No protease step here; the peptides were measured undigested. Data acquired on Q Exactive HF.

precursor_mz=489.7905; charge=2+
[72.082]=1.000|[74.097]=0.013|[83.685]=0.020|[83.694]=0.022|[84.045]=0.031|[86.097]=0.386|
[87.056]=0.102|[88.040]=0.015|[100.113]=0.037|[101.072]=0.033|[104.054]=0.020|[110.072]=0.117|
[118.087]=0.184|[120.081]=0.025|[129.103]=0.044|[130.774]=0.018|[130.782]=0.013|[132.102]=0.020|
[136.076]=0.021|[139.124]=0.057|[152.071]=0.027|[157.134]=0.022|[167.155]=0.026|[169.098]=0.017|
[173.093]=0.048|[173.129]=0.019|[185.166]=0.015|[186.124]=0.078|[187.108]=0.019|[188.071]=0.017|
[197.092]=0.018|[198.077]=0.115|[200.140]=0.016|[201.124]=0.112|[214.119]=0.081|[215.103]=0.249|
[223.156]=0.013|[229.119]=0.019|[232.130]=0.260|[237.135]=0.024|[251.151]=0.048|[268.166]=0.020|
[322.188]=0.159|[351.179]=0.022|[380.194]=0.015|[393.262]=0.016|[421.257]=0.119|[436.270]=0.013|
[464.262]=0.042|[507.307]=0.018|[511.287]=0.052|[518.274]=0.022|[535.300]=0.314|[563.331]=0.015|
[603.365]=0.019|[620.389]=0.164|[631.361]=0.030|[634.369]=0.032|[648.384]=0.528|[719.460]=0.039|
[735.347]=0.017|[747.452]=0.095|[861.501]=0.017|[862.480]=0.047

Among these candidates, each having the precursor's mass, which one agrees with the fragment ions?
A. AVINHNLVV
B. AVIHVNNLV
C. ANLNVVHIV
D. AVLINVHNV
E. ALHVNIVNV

E
Tally of matched b and y ions: 3 for A, 4 for B, 2 for C, 4 for D and 8 for E.

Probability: 99%
Fragment ions:
72.082: imm V
86.097: imm L/I
87.056: imm N
110.072: imm H
118.087: y1+
157.134: a2+
214.119: y2-H2O+
215.103: y2-NH3+
223.156: int. LH-CO
232.130: y2+
237.135: int. HV
251.151: int. LH
322.188: b3+
351.179: int. HVN
393.262: a4+
421.257: b4+
464.262: int. LHVN
507.307: a5+
518.274: b5-NH3+
535.300: b5+
620.389: a6+
631.361: b6-NH3+
648.384: b6+
719.460: a7+
747.452: b7+
861.501: b8+